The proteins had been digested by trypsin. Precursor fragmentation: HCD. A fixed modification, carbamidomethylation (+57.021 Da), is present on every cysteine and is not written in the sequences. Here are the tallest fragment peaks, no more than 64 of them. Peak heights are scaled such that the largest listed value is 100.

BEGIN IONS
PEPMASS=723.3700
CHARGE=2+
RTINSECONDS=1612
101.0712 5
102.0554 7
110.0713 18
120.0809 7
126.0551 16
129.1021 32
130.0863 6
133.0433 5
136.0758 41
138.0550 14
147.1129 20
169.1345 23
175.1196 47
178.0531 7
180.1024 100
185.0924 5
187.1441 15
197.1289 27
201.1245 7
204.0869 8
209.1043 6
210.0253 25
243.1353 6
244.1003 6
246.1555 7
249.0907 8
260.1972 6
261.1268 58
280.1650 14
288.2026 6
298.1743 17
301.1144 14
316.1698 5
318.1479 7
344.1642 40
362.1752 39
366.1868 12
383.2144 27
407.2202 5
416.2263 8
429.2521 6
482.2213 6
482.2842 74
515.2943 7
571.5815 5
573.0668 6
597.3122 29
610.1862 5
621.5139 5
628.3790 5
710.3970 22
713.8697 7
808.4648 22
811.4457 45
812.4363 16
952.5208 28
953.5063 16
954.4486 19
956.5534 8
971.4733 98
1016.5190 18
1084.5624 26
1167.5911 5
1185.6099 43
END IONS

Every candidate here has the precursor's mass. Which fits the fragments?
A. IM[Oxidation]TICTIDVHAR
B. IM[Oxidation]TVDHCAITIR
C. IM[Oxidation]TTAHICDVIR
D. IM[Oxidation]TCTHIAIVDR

A, sequence IM[Oxidation]TICTIDVHAR.

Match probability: 90%
Annotated peaks: 971.47 is y8, 482.28 is y4, 261.13 is b2, 175.12 is y1, 811.45 is y7, 1185.61 is y10, 344.16 is b3-H2O, 362.18 is b3, 597.31 is y5, 197.13 is b2-CH4SO, 383.21 is y3, 1084.56 is y9, 710.40 is y6, 954.45 is y8-NH3, 110.07 is imm. H, 298.17 is b3-CH4SO, 366.19 is y3-NH3, 249.09 is internal M[Oxidation]T, 246.16 is y2, 209.10 is internal HA, 1167.59 is y10-H2O, 133.04 is imm. C(cam)